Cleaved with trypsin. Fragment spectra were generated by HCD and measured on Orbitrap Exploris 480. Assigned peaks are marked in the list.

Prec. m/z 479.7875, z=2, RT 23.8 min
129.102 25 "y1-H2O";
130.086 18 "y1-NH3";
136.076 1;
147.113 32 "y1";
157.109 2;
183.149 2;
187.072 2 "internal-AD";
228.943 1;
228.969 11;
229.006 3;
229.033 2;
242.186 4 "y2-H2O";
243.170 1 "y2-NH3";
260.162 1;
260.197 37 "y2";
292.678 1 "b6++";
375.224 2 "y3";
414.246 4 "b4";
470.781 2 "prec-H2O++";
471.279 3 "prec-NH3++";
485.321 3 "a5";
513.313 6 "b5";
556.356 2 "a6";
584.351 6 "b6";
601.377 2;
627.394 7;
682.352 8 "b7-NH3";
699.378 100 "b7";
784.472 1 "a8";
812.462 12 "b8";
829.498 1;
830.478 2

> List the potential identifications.
RGVTVADLK [99%]

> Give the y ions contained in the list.
y1, y2 and y3.

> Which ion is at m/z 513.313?
The peak at m/z 513.313 is the ion b5, which here means the first 5 residues (RGVTV), charge 1+.